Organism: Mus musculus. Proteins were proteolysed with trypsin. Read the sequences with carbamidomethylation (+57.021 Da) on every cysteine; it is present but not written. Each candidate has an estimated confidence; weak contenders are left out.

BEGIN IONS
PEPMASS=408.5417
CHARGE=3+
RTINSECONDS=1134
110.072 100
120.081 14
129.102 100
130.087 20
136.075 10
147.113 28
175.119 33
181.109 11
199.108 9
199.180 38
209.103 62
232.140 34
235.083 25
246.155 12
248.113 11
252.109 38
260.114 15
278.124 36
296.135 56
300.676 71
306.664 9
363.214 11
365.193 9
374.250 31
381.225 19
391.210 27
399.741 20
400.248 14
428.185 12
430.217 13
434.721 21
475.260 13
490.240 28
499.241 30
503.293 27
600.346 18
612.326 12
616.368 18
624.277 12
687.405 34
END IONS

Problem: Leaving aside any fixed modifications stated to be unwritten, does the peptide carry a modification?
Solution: None.

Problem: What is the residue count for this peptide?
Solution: It has 11 residues.

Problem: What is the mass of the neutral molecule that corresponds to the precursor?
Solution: A neutral mass of 1222.603 Da follows from (m/z − 1.00728) × 3.

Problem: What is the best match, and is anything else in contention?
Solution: NHISGDPEKAR - near certain

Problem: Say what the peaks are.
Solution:
ion	m/z
Imm-H	110.072
y1	175.119
b2-NH3	235.083
y2	246.155
b2	252.109
y5++	300.676
b3	365.193
y3	374.250
y8++	430.217
y4	503.293
y5	600.346
b6	624.277